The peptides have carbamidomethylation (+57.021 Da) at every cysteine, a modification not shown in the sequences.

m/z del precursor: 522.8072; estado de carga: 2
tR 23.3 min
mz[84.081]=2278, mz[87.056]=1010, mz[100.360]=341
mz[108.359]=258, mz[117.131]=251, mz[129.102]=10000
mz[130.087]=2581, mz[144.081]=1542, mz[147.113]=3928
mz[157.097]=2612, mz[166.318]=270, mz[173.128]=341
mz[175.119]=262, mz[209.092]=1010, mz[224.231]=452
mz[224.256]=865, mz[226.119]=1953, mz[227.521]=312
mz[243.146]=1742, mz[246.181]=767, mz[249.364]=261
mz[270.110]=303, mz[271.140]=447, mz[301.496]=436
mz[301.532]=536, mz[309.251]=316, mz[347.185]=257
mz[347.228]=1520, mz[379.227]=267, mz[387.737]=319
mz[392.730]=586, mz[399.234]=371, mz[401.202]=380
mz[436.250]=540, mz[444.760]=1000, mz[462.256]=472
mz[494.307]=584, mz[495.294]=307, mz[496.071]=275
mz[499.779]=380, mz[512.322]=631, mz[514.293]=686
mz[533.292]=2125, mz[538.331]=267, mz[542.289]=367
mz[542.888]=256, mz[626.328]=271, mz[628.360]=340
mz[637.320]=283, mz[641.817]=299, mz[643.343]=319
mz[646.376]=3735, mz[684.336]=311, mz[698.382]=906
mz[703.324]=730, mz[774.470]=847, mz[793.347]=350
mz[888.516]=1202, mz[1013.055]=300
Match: GVNKLADTVK, very high, 99%
PTMs: none
Elemental formula: C45H81N13O15
Mass error: +2.2 ppm
Precursor neutral mass: 1043.600 Da
Order not fixed by the main ion series: G1-V2
Labelled peaks: y1 (147.113), y2 (246.181), y3 (347.228), y4 (462.256), y5 (533.292), y6 (646.376), y7 (774.470), y7^2 (387.737), y8 (888.516), y8^2 (444.760), b2 (157.097), b3 (271.140), b4 (399.234), b5 (512.322), b7 (698.382), y1-17 (130.087), y6-18 (628.360), y7-17^2 (379.227), y8-17^2 (436.250), b5-18 (494.307), b5-17 (495.294), a2 (129.102), a3 (243.146), precursor-17^2 (514.293), LADT internal (401.202), imm K-17 (84.081), imm N (87.056)

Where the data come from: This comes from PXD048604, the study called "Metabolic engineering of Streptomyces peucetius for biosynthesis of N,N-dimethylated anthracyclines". Sample organism: Streptomyces peucetius subsp. caesius. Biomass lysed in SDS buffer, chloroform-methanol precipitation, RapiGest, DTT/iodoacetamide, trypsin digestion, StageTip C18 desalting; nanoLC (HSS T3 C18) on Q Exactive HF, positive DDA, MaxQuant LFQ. The sample was digested using trypsin. Mass spectrometer Q Exactive HF, fragmentation HCD.